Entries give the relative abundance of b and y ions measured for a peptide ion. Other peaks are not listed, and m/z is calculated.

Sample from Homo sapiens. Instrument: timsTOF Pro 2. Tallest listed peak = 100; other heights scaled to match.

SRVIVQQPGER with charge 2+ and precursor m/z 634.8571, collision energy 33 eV
1094.595, 18 = b10 | 1025.574, 43 = y9 | 926.505, 100 = y8 | 813.421, 20 = y7
811.478, 73 = b7 | 714.353, 68 = y6 | 683.420, 48 = b6 | 555.361, 55 = b5
244.140, 77 = b2

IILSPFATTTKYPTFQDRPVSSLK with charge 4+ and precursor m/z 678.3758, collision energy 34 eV
1537.801, 40 = y13 | 1374.738, 21 = y12 | 1277.685, 27 = y11 | 1176.637, 12 = y10
1094.076, 53 = y19++ | 1029.569, 56 = y9 | 1020.542, 99 = y18++ | 985.023, 84 = y17++
934.499, 100 = y16++ | 786.483, 91 = y7 | 769.404, 40 = y13++ | 687.872, 79 = y12++
630.382, 12 = y6 | 451.259, 57 = y8++ | 393.745, 37 = y7++ | 340.259, 60 = b3
260.197, 53 = y2 | 227.175, 30 = b2

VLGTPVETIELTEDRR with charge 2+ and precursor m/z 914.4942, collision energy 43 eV
1497.768, 24 = b14 | 1457.759, 46 = y12 | 1039.567, 15 = b10 | 918.464, 26 = y7
910.524, 28 = b9 | 789.421, 52 = y6 | 676.337, 49 = y5 | 575.290, 51 = y4
567.350, 72 = b6 | 468.282, 100 = b5 | 446.247, 83 = y3 | 331.220, 82 = y2
270.181, 54 = b3

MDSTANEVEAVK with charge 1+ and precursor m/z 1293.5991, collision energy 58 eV
1147.494, 43 = b11 | 1048.425, 36 = b10 | 1047.532, 79 = y10 | 977.388, 48 = b9
859.452, 29 = y8 | 848.345, 22 = b8 | 788.415, 21 = y7 | 749.277, 36 = b7
674.372, 22 = y6 | 545.329, 25 = y5 | 446.261, 100 = y4 | 317.218, 57 = y3

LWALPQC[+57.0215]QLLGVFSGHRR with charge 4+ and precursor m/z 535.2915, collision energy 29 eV
884.475, 69 = y15++ | 779.407, 100 = y13++ | 759.401, 8 = y6 | 715.378, 71 = y12++
635.362, 93 = y11++ | 612.332, 21 = y5 | 571.333, 49 = y10++ | 514.791, 62 = y9++
484.292, 50 = b4 | 458.249, 50 = y8++ | 380.204, 98 = y6++ | 371.208, 59 = b3
300.171, 32 = b2

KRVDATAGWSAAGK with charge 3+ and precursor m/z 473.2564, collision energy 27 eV
1143.591, 35 = b11 | 799.442, 10 = b8 | 747.378, 28 = y8 | 742.421, 54 = b7
676.341, 43 = y7 | 570.336, 44 = b5 | 433.241, 16 = y5 | 336.195, 100 = b6++
275.171, 19 = y3

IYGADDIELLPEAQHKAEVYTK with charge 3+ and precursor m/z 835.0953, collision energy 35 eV
1513.801, 30 = y13 | 1400.717, 18 = y12 | 1400.694, 29 = b13 | 1195.597, 48 = y21++
1174.621, 16 = y10 | 1114.066, 74 = y20++ | 1103.584, 16 = y9 | 1103.562, 10 = b10
1085.555, 9 = y19++ | 1050.036, 8 = y18++ | 992.523, 38 = y17++ | 990.478, 8 = b9
975.526, 42 = y8 | 935.009, 15 = y16++ | 878.467, 33 = y15++ | 877.394, 18 = b8
813.946, 100 = y14++ | 757.404, 34 = y13++ | 748.351, 8 = b7 | 710.372, 23 = y6
700.862, 58 = y12++ | 639.335, 23 = y5 | 635.267, 17 = b6 | 587.814, 52 = y10++
520.240, 15 = b5 | 510.292, 24 = y4 | 488.267, 51 = y8++ | 411.224, 21 = y3
405.213, 19 = b4 | 334.176, 28 = b3 | 277.155, 82 = b2

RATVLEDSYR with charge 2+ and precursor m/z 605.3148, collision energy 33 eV
1053.521, 30 = y9 | 1035.510, 10 = b9 | 881.436, 27 = y7 | 872.447, 11 = b8
785.415, 42 = b7 | 782.368, 24 = y6 | 670.388, 100 = b6 | 669.284, 20 = y5
540.241, 64 = y4 | 428.262, 48 = b4 | 425.214, 43 = y3